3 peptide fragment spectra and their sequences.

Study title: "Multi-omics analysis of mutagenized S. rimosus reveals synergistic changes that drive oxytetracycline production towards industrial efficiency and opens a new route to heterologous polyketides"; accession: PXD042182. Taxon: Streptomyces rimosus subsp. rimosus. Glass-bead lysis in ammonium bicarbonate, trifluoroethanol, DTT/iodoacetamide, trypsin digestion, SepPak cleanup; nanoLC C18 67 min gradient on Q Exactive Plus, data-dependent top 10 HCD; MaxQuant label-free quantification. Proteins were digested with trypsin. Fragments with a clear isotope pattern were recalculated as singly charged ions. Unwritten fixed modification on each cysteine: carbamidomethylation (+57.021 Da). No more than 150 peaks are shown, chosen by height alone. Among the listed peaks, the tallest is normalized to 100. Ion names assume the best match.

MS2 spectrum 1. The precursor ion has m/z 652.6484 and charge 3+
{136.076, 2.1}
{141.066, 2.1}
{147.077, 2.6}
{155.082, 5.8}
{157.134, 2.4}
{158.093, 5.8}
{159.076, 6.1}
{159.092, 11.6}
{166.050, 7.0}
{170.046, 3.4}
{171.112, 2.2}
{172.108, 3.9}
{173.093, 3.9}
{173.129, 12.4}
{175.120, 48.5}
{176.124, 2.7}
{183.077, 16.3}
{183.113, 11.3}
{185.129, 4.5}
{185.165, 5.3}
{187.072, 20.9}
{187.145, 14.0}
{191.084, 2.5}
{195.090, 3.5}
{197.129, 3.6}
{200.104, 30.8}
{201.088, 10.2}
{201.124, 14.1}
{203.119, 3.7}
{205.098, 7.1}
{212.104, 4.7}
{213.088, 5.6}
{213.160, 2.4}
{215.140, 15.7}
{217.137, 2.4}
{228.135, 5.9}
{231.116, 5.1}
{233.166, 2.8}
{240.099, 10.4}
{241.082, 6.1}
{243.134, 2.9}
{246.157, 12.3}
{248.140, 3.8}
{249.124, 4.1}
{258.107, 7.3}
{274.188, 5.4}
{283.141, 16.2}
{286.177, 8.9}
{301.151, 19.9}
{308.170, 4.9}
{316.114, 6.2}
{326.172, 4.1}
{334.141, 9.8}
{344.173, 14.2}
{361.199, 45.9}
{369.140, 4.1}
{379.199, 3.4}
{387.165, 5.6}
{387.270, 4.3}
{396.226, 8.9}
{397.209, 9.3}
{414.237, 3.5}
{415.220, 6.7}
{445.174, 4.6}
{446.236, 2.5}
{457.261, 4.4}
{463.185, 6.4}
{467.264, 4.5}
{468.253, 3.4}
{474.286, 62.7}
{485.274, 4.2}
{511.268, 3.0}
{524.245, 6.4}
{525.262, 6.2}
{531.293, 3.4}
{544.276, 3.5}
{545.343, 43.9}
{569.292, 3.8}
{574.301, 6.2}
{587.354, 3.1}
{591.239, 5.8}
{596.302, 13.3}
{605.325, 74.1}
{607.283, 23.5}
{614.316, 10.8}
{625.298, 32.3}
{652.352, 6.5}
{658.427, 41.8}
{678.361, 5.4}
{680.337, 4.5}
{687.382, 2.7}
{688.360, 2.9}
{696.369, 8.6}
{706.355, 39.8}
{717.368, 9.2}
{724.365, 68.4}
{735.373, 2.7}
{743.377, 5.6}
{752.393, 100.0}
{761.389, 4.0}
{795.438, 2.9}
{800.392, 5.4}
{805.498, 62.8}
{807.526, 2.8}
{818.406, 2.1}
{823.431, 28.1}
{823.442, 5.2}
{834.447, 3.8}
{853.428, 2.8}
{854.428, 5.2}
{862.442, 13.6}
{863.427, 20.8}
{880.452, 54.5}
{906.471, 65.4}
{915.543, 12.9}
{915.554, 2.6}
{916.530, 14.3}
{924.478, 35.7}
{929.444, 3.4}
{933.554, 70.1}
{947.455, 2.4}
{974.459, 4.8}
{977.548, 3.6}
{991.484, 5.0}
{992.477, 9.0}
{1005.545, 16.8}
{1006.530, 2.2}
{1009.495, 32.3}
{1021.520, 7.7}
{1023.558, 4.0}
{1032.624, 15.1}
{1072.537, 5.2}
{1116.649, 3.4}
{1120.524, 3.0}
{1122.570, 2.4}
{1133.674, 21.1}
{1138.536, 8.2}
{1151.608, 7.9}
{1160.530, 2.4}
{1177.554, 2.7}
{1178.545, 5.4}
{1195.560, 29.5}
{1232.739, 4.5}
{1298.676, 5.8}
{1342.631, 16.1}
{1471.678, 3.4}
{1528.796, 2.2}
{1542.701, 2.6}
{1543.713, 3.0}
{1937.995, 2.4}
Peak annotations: 157.134 internal LA-CO | 158.093 y1-NH3 | 159.076 internal GE-CO | 159.092 imm(W) | 172.108 a2 | 173.093 internal AE-CO | 175.120 y1 | 176.124 y1 M+1 | 183.077 b2-NH3 | 185.129 internal LA | 187.072 internal GE | 187.145 internal TL-CO | 197.129 internal TL-H2O | 200.104 b2 | 201.088 internal AE | 205.098 internal FG | 215.140 internal TL | 240.099 internal EQ-H2O | 258.107 internal EQ | 283.141 b3-H2O | 286.177 internal TLA | 301.151 b3 | 316.114 internal GEE | 334.141 internal EFG | 344.173 y2-NH3 | 361.199 y2 | 396.226 b4-H2O | 397.209 b4-NH3 | 414.237 b4 | 415.220 internal TLAE | 457.261 y3-NH3 | 463.185 internal EFGE | 467.264 b5-H2O | 474.286 y3 | 485.274 b5 | 596.302 b6-H2O | 605.325 y4 | 614.316 b6 | 735.373 y5-NH3 | 743.377 b7-H2O | 752.393 y5 | 761.389 b7 | 800.392 b8-H2O | 818.406 b8 | 863.427 y6-NH3 | 880.452 y6 | 929.444 b9-H2O | 947.455 b9 | 991.484 y7-H2O | 992.477 y7-NH3 | 1009.495 y7 | 1120.524 y8-H2O | 1138.536 y8 | 1177.554 y9-H2O | 1195.560 y9 | 1342.631 y10 | 1471.678 y11 | 1542.701 y12 | 1543.713 y12 M+1
Plausible peptides:
* AQTLAEFGEEQFMLWR	high, 99%
Elemental formula: C89H130N22O26S; Bonds covered: 14 of 15

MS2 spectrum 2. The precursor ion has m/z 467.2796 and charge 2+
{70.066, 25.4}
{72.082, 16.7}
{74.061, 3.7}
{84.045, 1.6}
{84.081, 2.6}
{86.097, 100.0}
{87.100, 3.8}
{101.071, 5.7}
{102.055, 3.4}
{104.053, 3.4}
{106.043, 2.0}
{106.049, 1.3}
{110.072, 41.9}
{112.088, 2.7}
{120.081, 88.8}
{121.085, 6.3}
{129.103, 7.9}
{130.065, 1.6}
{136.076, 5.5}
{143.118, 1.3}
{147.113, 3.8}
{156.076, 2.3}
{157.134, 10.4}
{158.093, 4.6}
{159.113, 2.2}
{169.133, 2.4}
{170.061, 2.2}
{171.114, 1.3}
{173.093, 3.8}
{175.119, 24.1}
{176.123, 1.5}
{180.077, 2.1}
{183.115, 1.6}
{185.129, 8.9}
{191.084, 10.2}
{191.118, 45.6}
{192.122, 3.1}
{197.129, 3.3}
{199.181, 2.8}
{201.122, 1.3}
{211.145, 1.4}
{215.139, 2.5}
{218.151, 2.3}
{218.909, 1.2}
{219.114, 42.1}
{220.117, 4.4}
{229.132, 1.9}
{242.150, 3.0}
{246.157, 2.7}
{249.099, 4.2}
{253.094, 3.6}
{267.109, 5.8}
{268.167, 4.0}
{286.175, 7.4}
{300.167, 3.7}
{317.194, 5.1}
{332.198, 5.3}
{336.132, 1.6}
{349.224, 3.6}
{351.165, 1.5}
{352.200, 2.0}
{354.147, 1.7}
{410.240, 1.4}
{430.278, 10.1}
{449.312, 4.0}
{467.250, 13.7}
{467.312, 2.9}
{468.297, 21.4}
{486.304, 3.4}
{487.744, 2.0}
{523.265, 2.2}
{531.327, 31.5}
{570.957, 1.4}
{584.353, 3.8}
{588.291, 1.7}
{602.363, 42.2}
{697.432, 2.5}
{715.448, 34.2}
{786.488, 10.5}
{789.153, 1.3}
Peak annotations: 74.061 imm(T) | 86.097 imm(L/I) | 87.100 imm(L/I) M+1 | 112.088 imm(R-NH3) | 120.081 imm(F) | 121.085 imm(F) M+1 | 157.134 internal AL-CO | 158.093 y1-NH3 | 173.093 internal AT | 175.119 y1 | 176.123 y1 M+1 | 185.129 internal AL | 191.118 a2 | 192.122 a2 M+1 | 197.129 internal TL-H2O | 215.139 internal TL | 219.114 b2 | 220.117 b2 M+1 | 229.132 y2-NH3 | 246.157 y2 | 268.167 internal LAT-H2O | 286.175 internal LAT | 300.167 y3-NH3 | 317.194 y3 | 332.198 b3 | 349.224 y7-H2O++ | 430.278 y4 | 531.327 y5 | 584.353 y6-H2O | 602.363 y6 | 697.432 y7-H2O | 715.448 y7 | 786.488 y8
Plausible peptides:
* FALATLAAR	high, 99%
Elemental formula: C43H72N12O11; Bonds covered: 8 of 8

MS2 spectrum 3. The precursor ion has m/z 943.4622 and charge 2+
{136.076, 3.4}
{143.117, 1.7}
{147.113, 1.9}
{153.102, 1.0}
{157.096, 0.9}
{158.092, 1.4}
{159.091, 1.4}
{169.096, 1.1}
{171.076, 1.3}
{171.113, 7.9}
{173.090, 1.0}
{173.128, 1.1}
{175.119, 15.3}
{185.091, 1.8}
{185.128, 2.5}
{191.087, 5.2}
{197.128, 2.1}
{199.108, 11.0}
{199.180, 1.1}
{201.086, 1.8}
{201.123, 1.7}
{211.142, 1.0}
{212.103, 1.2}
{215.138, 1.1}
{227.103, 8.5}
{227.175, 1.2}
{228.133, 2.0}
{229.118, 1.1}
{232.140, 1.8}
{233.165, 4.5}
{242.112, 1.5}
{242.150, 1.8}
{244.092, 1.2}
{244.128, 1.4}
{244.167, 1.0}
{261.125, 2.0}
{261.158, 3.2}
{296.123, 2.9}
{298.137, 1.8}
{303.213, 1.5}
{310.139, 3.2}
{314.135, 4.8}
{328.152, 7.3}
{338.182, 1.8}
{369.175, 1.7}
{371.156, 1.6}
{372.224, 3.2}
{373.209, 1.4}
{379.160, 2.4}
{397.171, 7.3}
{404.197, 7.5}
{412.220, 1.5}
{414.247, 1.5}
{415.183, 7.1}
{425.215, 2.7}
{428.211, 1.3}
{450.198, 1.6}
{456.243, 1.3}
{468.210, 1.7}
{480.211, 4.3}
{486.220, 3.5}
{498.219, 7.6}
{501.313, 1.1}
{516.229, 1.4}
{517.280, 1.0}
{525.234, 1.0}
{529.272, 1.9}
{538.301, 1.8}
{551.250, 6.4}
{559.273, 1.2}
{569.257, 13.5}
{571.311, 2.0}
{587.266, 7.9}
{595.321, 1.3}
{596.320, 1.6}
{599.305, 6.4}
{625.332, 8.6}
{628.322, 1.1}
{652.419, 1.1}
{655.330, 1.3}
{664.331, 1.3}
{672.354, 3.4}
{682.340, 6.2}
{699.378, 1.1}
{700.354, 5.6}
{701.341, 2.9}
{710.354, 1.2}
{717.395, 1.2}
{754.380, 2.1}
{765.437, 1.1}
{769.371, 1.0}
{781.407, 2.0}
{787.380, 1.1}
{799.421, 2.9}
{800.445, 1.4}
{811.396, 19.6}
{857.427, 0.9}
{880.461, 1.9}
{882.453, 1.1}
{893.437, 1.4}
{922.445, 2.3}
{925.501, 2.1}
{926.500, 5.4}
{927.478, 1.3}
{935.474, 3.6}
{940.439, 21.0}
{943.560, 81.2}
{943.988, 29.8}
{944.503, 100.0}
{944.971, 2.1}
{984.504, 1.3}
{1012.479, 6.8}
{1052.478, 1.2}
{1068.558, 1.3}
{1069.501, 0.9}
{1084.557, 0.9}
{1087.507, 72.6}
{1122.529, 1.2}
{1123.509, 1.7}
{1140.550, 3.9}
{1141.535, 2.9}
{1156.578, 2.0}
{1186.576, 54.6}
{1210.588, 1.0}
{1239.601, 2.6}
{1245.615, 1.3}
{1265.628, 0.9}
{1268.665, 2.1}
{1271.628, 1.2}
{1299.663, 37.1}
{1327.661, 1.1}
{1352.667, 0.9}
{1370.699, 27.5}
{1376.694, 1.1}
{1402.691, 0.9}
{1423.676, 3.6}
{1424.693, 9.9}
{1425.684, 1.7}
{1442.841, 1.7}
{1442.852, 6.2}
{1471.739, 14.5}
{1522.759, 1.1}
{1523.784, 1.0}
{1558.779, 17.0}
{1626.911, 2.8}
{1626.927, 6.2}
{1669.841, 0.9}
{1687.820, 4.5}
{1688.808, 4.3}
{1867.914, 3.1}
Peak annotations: 136.076 imm(Y) | 158.092 y1-NH3 | 171.113 a2 | 173.090 internal TA | 173.128 internal SL-CO | 175.119 y1 | 185.128 internal AL | 199.108 b2 | 201.123 internal SL | 227.103 internal PE | 296.123 internal PES-H2O | 310.139 b3-H2O | 314.135 internal PES | 328.152 b3 | 338.182 y2 | 373.209 internal STAL | 397.171 b4-H2O | 415.183 b4 | 425.215 y3 | 486.220 internal PESTA | 498.219 b5-H2O | 516.229 b5 | 538.301 y4 | 559.273 a6 | 569.257 b6-H2O | 587.266 b6 | 599.305 internal PESTAL | 625.332 y5 | 672.354 a7 | 682.340 b7-H2O | 700.354 b7 | 754.380 y6 | 781.407 b8-H2O | 799.421 b8 | 811.396 y7 | 940.439 y8 | 1069.501 y9-H2O | 1087.507 y9 | 1186.576 y10 | 1299.663 y11 | 1370.699 y12 | 1471.739 y13 | 1558.779 y14 | 1687.820 y15
Plausible peptides:
* TPESTALVFEGESLSYR	high, 99%
Elemental formula: C83H128N20O30; Bonds covered: 15 of 16